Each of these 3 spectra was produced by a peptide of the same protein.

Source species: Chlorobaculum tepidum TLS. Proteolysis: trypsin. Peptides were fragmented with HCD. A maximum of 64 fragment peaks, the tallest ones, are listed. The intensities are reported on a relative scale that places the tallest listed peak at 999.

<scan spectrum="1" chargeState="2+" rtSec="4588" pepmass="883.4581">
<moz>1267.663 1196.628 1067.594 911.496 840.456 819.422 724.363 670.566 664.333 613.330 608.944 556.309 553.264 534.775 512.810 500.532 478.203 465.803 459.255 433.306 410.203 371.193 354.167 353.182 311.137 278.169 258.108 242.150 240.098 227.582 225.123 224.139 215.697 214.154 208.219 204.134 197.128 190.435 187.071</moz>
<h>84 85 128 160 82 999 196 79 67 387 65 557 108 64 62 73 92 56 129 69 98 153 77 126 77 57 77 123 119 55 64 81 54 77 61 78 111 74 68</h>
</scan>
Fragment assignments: 187.071: int EG, 204.134: y2, 214.154: a2, 224.139: b2-H2O, 225.123: b2-NH3, 240.098: int EQ-H2O, 242.150: b2, 258.108: int EQ, 353.182: b3-H2O, 354.167: b3-NH3, 371.193: b3, 410.203: int PPGTG, 459.255: y5, 553.264: b5-NH3, 556.309: y6, 613.330: y7, 724.363: y8-NH3, 819.422: y17^2+, 840.456: y9, 911.496: y10, 1067.594: y12, 1196.628: y13, 1267.663: y14
Likeliest peptide: QLEQAEGVAVQGPPGTGK, 99%

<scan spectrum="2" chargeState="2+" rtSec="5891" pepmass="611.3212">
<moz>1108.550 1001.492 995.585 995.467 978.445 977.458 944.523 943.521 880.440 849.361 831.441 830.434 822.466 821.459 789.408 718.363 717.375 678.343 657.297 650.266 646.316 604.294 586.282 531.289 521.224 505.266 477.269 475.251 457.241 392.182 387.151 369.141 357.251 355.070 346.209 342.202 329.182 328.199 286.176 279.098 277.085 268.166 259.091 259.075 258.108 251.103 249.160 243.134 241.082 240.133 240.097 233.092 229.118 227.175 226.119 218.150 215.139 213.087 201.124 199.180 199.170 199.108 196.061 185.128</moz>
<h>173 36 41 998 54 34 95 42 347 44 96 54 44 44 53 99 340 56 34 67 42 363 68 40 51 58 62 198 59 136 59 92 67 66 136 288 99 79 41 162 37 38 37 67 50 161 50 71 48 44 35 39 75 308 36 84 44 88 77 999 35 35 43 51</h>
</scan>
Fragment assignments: 199.180: a2, 201.124: y2-NH3, 215.139: int IE-CO, 218.150: y2, 227.175: b2, 229.118: int LD, 240.097: int EQ-H2O, 241.082: int EE-H2O, 243.134: int IE, 251.103: int DY-CO, 258.108: int EQ, 259.091: int EE, 279.098: int DY, 328.199: y3-H2O, 329.182: y3-NH3, 342.202: b3, 346.209: y3, 369.141: int EEQ-H2O, 387.151: int EEQ, 392.182: int LDY, 457.241: y4-H2O, 475.251: y4, 477.269: a4, 505.266: b4, 521.224: int DYIE, 586.282: y5-H2O, 604.294: y5, 717.375: y6, 880.440: y7, 977.458: y8-H2O, 978.445: y8-NH3, 995.467: y8, 1108.550: y9
Likeliest peptide: LLDYIEEQAK, 99%

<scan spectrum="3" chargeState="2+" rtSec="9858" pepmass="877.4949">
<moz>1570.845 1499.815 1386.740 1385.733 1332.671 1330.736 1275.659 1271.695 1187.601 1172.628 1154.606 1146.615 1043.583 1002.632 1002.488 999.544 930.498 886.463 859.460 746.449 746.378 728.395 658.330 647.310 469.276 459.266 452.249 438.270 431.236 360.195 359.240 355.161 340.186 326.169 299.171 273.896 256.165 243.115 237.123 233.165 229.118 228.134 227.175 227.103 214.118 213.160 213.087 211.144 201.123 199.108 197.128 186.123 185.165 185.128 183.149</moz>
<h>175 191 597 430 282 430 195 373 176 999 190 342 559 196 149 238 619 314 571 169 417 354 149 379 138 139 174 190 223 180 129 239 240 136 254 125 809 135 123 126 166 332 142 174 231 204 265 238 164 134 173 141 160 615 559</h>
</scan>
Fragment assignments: 185.128: b2, 185.165: int LV-CO, 186.123: int NV-CO, 201.123: int VE-CO, 213.160: int LV, 214.118: int NV, 228.134: int LN, 229.118: int VE, 256.165: b3, 299.171: int ALN, 360.195: y3, 431.236: y4, 647.310: y6, 746.378: y7, 859.460: y8, 930.498: y9, 1043.583: y10, 1154.606: y11-H2O, 1172.628: y11, 1271.695: y12, 1385.733: y13, 1386.740: y13 13C
Likeliest peptide: IAALNVELALVSEAANR, 99%

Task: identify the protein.
DNA helicase, putative (CT1622, Q8KC08).